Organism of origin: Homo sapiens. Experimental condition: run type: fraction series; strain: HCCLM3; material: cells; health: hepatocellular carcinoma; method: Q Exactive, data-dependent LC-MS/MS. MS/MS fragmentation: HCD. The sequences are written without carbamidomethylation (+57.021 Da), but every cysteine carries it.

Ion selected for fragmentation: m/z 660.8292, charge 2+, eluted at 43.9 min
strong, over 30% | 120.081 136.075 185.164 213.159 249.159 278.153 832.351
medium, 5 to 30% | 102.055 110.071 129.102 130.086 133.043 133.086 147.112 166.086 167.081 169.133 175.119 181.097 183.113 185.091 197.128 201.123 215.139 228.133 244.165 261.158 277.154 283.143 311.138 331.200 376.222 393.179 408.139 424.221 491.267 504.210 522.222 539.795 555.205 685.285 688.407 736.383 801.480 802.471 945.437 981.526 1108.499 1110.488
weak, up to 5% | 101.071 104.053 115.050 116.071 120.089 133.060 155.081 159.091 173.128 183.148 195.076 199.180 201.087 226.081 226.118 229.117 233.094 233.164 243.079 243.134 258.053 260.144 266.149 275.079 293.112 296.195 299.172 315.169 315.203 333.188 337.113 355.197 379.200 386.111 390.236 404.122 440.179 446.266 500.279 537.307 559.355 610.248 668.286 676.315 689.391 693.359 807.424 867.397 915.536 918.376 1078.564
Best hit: VLYLFYEDMK - almost certain
Elemental formula: C64H93N11O17S; Precursor error: -2.5 ppm; Share of listed intensity explained: 70%; Residues whose order the peaks leave open: V1-L2
Peak identities:
- y1+, 147.11
- y2+, 278.15
- y3+, 393.18
- y4+, 522.22
- y5+, 685.29
- y6+, 832.35
- y7+, 945.44
- y8+, 1108.50
- b2+, 213.16
- b3+, 376.22
- y1-H2O+, 129.10
- y1-NH3+, 130.09
- y2-H2O+, 260.14
- y4-H2O+, 504.21
- a2+, 185.16
- int(LF-CO), 233.16
- int(LY-CO), 249.16
- int(LF), 261.16
- int(LY), 277.15
- int(FY-CO), 283.14
- int(YE), 293.11
- int(FY), 311.14
- int(LYL), 390.24
- int(YED), 408.14
- int(YLF), 424.22
- int(FYE), 440.18
- int(LYLF), 537.31
- int(FYED), 555.21
- E immonium, 102.06
- M immonium, 104.05
- F immonium, 120.08
- Y immonium, 136.08